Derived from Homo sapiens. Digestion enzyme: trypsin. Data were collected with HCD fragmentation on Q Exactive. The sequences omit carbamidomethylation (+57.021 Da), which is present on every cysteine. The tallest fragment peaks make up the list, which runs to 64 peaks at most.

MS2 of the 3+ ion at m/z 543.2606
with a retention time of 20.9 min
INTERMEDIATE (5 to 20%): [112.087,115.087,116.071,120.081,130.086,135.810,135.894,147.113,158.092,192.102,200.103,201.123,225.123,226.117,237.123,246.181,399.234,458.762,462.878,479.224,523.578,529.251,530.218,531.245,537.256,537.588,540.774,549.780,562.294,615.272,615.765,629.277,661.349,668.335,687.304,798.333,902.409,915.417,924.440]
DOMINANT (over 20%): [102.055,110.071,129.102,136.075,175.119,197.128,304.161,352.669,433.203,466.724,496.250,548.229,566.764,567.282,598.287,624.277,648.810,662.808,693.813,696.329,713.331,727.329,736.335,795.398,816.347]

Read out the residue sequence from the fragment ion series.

Precursor m/z 543.2606, charge 3+, neutral mass 1626.760 Da.

The y ions, taken from the C-terminus, build up from water plus a proton (19.018):
y1 175.119: +156.101 = R
y2 304.161: +129.042 = E
y3 433.203: +129.042 = E
y4 548.229: +115.026 = D
Step from the last y ion to MH+: 1079.54 = residues not identified by this step

b ions in order from the N-terminus, measured from a proton (1.007):
b ion 225.123: +224.116 = residues not identified by this step
b ion 496.250: +271.127 = possibly D + R (order not shown)
b ion 567.282: +71.032 = A
b ion 696.329: +129.047 = E
b ion 795.398: +99.069 = V
b ion 924.440: +129.042 = E

b 924.440 plus y 548.229 differs from the neutral mass plus two protons by 156.11 = R

Reading, N- to C-terminus: [224.116][271.127]AEVERDEER (unresolved stretches are given as masses).

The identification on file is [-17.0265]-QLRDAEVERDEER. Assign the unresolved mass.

The gap of 224.116 is [-17.0265]-QL, calculated 224.116.
The gap of 271.127 is RD, calculated 271.128.
The peptide's calculated mass is 1626.760 Da.

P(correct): 0.99
Peak assignments: 175.119 [y_1]; 304.161 [y_2]; 433.203 [y_3]; 548.229 [y_4]; 352.669 [y_5^2+]; 466.724 [y_7^2+]; 531.245 [y_8^2+]; 566.764 [y_9^2+]; 624.277 [y_10^2+]; 225.123 [b_2]; 496.250 [b_4]; 567.282 [b_5]; 696.329 [b_6]; 795.398 [b_7]; 924.440 [b_8]; 540.774 [b_9^2+]; 598.287 [b_10^2+]; 662.808 [b_11^2+]; 727.329 [b_12^2+]; 158.092 [y_1-NH3]; 530.218 [y_4-H2O]; 687.304 [y_5-NH3]; 816.347 [y_6-NH3]; 915.417 [y_7-NH3]; 615.272 [y_10-H2O^2+]; 615.765 [y_10-NH3^2+]; 693.813 [y_11-NH3^2+]; 479.224 [b_4-NH3]; 197.128 [a_2]; 668.335 [a_6]; 537.256 [precursor-H2O^3+]; 537.588 [precursor-NH3^3+]; 102.055 [immonium E]; 112.087 [immonium R-NH3]